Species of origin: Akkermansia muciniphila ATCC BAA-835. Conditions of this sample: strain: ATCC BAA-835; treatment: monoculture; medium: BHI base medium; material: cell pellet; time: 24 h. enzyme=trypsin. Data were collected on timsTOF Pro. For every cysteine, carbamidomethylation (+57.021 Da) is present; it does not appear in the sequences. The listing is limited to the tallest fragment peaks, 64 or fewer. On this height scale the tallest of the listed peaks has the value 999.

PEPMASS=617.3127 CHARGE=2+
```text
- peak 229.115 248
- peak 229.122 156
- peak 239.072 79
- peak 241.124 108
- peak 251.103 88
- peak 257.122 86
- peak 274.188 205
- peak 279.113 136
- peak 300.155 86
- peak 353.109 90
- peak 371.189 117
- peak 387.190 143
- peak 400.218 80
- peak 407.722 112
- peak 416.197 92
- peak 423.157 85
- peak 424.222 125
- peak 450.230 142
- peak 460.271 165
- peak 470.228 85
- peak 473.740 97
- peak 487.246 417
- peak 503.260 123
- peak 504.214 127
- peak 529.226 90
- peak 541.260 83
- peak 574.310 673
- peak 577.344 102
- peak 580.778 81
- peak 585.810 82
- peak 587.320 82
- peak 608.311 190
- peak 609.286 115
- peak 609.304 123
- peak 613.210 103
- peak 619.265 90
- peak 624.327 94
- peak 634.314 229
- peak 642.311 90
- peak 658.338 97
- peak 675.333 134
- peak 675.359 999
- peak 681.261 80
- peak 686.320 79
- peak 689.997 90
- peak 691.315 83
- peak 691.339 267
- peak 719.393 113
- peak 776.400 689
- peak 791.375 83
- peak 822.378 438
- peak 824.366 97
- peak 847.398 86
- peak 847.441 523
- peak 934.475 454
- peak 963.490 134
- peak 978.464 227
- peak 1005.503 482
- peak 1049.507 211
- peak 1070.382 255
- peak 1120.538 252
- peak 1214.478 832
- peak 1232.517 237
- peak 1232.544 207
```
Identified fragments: 274.188 [y2 +VR], 460.271 [y3 +W], 574.310 [y4 +N], 675.359 [y5 +T], 776.400 [y6 +T], 847.441 [y7 +A], 424.222 [y7++], 934.475 [y8 +S], 1005.503 [y9 +A], 503.260 [y9++], 1120.538 [y10 +D], 229.122 [b2 +LD], 300.155 [b3 +A], 387.190 [b4 +S], 658.338 [y5-NH3], 541.260 [b6-H2O], 642.311 [b7-H2O], 608.311 [precursor-H2O++]
Candidate: LDASATTNWVR (0.99)
Modified residues: none | Calculated monoisotopic mass: 1232.6149 Da | Precursor mass error: -3.3 ppm | Cleavages seen: 9 of 10 | Protein: Superoxide dismutase (Amuc_1592, B2ULM5) | Protein positions: 68-78 | Species: Akkermansia muciniphila | Precursor neutral mass: 1232.611 Da | Order not shown by the fragments: V10-R11